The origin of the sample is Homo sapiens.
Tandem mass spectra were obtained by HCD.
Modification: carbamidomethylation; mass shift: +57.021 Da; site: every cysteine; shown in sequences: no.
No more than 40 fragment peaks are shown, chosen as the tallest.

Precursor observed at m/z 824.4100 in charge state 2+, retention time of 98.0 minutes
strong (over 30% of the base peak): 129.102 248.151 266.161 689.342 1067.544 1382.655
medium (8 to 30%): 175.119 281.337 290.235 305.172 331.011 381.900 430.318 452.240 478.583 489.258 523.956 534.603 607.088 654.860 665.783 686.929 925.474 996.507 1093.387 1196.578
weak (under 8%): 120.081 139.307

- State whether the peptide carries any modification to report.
  No modification to report.

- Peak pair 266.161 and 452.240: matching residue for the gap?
  A difference of 186.079 is observed; it matches tryptophan (W), residue mass 186.079.

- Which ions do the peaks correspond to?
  [(175.119, "y1 +R"), (489.258, "y3 +QW"), (689.342, "y5 +AE"), (925.474, "y7 +HV"), (996.507, "y8 +A"), (1067.544, "y9 +A"), (1196.578, "y10 +E"), (1382.655, "y11 +W"), (266.161, "b2 +HK"), (452.240, "b3 +W"), (248.151, "b2-H2O")]

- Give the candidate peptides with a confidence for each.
  #1 HKWEAAHVAEQWR (0.99)

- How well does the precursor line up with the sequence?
  The deviation from the calculated m/z of 824.4106 is -0.7 ppm.

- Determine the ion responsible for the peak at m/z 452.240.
  At m/z 452.240: b3, corresponding to the first 3 residues (HKW), charge 1+.

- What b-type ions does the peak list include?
  b2 and b3.

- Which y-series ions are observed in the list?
  y1, y3, y5, y7, y8, y9, y10 and y11.